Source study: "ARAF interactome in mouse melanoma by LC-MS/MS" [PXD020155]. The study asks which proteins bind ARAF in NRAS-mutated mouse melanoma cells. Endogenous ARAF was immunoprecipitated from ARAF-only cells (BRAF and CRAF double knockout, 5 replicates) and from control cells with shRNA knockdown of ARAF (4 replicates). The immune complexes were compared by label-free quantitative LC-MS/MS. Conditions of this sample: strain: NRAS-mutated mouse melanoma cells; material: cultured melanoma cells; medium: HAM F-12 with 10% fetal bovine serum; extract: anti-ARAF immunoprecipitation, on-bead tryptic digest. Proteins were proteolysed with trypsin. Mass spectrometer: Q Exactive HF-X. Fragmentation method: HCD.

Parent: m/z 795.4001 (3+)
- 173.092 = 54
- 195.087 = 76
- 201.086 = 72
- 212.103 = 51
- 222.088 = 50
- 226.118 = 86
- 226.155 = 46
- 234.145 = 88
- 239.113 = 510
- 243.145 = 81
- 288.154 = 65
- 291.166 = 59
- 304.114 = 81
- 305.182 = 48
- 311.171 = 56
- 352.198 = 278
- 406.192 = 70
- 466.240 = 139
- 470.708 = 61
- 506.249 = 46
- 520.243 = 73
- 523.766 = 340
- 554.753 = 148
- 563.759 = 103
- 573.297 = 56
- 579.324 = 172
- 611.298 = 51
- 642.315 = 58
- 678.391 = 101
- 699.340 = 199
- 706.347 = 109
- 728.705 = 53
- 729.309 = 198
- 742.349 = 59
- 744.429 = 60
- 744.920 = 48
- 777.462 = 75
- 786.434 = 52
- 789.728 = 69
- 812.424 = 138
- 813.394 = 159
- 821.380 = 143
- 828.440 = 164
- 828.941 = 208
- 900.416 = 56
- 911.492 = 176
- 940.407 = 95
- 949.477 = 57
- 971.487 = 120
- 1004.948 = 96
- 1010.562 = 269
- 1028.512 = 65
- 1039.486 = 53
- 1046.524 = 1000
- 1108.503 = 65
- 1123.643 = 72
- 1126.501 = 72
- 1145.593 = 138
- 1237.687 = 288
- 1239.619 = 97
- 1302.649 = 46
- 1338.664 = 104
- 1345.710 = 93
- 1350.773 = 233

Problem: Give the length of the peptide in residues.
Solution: 23 residues.

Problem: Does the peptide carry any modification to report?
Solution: No, nothing to report.

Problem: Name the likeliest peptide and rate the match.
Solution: AENKGNDPNVSLVPKDGTGWASK [99%]

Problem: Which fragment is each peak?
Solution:
173.092 a2
201.086 b2
212.103 PN internal
226.155 PK internal
234.145 y2
243.145 NK internal
288.154 y3-NH3
305.182 y3
311.171 PNV internal
466.240 y9-H2O++
470.708 b9++
520.243 b10++
523.766 y10++
554.753 b11-H2O++
563.759 b11++
573.297 y11++
611.298 b12-H2O++
706.347 y7
728.705 y21+++
729.309 b7
789.728 prec-NH3+++
821.380 y8
828.440 y16++
828.941 y16++ isotope
940.407 b9
949.477 y9
971.487 y19++
1028.512 y10-H2O
1039.486 b10
1046.524 y10
1108.503 b11-H2O
1126.501 b11
1145.593 y11
1338.664 b13
1345.710 y13